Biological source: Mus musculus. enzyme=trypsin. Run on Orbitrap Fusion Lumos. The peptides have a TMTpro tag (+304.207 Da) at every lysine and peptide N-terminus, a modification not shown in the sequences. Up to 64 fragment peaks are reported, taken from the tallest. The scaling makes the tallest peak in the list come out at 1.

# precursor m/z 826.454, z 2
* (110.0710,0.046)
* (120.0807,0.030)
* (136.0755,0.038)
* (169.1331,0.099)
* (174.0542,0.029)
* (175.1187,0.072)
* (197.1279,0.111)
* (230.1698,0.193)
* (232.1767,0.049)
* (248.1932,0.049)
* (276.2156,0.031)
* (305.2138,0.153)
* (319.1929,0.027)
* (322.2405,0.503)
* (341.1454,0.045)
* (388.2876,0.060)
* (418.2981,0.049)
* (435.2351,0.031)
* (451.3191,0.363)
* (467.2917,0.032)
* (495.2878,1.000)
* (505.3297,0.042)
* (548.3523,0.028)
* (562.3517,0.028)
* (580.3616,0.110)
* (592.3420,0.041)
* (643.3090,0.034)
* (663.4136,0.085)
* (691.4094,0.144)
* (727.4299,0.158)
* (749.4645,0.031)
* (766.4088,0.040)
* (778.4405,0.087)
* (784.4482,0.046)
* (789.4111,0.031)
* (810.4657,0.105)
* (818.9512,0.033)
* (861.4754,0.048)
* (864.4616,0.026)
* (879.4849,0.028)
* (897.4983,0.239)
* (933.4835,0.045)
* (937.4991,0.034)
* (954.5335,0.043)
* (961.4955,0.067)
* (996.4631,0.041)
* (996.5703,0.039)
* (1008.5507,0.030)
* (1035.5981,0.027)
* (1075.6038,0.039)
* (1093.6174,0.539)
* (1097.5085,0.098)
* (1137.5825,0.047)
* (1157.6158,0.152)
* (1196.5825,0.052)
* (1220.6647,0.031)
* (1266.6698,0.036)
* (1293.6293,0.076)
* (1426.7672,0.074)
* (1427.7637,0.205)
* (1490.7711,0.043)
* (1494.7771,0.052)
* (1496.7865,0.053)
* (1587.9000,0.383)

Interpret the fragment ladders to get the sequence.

The neutral mass of the precursor (m/z 826.454, 2+) is 1650.893 Da.

With water plus a proton (19.018) as the starting point, the y ladder from the C-terminus reads:
y1 451.3191: +432.3013 = K(+304.21)
y2 580.3616: +129.0425 = E
y3 727.4299: +147.0683 = F
y5 961.4955: +234.0656 = a gap that may be C + M, or M(+15.99) + S (this step gives no order)
y7 1157.6158: +196.1203 = a gap that may be P + V (this step gives no order)
End of the y ladder to MH+: 494.28 = W(+3.99) with the terminal +304.21

Reading from the N-terminal end, the b series starts at a proton (1.007):
b1 495.2878: +494.2805 = W(+3.99) with the terminal +304.21
b2 592.3420: +97.0542 = P
b3 691.4094: +99.0674 = V
b4 778.4405: +87.0311 = S

Joining the ladders at b 778.4405 and y 727.4299: 147.04 = M(+15.99)

W(+3.99)PVSM(+15.99)FEK matches; calculated mass 1650.894 Da.

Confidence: 90%
Peak assignments: 120.0807 (Imm-F); 305.2138 (cleaved tag); 451.3191 (y1); 467.2917 (a1); 495.2878 (b1); 562.3517 (y2-H2O); 580.3616 (y2); 592.3420 (b2); 663.4136 (a3); 691.4094 (b3); 727.4299 (y3); 778.4405 (b4); 810.4657 (y4-CH4SO); 861.4754 (b5-CH4SO); 897.4983 (y5-CH4SO); 961.4955 (y5); 996.5703 (y6-CH4SO); 1008.5507 (b6-CH4SO); 1093.6174 (y7-CH4SO); 1137.5825 (b7-CH4SO); 1157.6158 (y7)